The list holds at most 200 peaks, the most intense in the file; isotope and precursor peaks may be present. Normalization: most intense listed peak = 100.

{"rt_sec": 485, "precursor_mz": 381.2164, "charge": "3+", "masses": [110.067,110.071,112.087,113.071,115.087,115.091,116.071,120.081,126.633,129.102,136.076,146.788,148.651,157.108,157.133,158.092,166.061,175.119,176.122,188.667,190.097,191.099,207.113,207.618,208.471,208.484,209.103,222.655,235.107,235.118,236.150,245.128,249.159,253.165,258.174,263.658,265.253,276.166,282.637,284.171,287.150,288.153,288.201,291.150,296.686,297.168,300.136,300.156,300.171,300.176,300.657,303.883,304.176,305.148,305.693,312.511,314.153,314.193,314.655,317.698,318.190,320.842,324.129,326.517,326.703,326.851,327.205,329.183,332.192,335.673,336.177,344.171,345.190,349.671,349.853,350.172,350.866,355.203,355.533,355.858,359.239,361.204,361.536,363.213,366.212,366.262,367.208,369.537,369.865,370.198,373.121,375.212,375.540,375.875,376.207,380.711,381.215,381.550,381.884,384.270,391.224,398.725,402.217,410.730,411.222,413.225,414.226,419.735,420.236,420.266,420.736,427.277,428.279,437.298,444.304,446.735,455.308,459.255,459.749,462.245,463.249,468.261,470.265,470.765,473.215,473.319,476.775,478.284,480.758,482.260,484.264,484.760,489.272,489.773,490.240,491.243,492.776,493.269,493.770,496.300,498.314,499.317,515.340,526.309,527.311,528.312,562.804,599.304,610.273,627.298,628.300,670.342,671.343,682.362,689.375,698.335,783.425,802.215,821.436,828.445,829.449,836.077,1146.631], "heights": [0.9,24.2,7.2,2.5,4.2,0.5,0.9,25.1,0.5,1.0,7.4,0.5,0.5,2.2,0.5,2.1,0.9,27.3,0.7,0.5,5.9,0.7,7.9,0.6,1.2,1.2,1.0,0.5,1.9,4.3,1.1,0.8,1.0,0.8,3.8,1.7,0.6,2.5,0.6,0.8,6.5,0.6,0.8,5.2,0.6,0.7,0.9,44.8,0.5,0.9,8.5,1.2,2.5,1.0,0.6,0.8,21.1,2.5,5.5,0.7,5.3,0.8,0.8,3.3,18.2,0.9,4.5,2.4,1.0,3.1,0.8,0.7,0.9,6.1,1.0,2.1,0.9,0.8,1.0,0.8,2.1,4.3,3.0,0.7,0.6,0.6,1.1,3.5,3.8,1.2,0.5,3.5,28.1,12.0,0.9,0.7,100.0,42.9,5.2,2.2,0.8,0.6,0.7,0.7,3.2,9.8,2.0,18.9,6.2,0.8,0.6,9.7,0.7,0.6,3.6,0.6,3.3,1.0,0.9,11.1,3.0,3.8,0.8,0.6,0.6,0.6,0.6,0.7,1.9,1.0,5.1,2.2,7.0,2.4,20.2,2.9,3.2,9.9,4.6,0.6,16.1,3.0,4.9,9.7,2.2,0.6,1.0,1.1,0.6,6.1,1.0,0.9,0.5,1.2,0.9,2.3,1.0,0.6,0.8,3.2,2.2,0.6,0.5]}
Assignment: FRGEHALRR [firm]
Calculated monoisotopic mass: 1140.6265 Da; Error: +0.8 ppm; Intensity explained: 68%; Bonds covered: 7 of 8; Protein: NADH dehydrogenase [ubiquinone] iron-sulfur protein 8, mitochondrial (NDUFS8, O00217); Residues: 95-103; Neutral mass: 1140.627 Da; Order not shown by the fragments: L7-R8
Matched peaks: {"110.071": "imm H", "112.087": "imm R-NH3", "120.081": "imm F", "157.108": "y1-H2O", "158.092": "y1-NH3", "175.119": "y1", "176.122": "y1 iso1", "209.103": "internal-HA", "222.655": "y3(2+)", "258.174": "y4(2+)", "287.150": "b2-NH3", "288.153": "b2-NH3 iso1", "304.176": "b2", "305.148": "b5-H2O(2+)", "314.153": "b5(2+)", "314.193": "y2-NH3", "314.655": "b5(2+) iso1", "318.190": "y5-NH3(2+)", "324.129": "internal-GEH", "326.703": "y5(2+)", "327.205": "y5(2+) iso1", "332.192": "y8(3+)", "344.171": "b3-NH3", "349.671": "b6(2+)", "350.172": "b6(2+) iso1", "375.212": "p-H2O(3+)", "375.540": "p-NH3(3+)", "375.875": "p-NH3(3+) iso1", "376.207": "p-NH3(3+) iso2", "381.215": "p(3+)", "381.550": "p(3+) iso1", "381.884": "p(3+) iso2", "391.224": "y6(2+)", "410.730": "y7-H2O(2+)", "411.222": "y7-NH3(2+)", "419.735": "y7(2+)", "420.236": "y7(2+) iso1", "420.736": "y7(2+) iso2", "427.277": "y3-NH3", "428.279": "y3-NH3 iso1", "444.304": "y3", "462.245": "a4", "463.249": "a4 iso1", "473.215": "b4-NH3", "484.264": "b8(2+)", "489.272": "y8-NH3(2+)", "489.773": "y8-NH3(2+) iso1", "490.240": "b4", "491.243": "b4 iso1", "498.314": "y4-NH3", "499.317": "y4-NH3 iso1", "515.340": "y4", "599.304": "a5", "610.273": "b5-NH3", "627.298": "b5", "628.300": "b5 iso1", "670.342": "a6", "671.343": "a6 iso1", "698.335": "b6", "821.436": "y7-NH3"}

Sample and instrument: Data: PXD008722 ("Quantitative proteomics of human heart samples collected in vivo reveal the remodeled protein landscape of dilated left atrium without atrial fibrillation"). Organism: Homo sapiens. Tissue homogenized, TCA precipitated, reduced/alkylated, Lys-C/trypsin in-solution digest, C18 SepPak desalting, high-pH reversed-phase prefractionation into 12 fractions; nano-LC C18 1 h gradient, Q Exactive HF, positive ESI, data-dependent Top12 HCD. Proteins were subjected to digestion with trypsin. The method of fragmentation was HCD.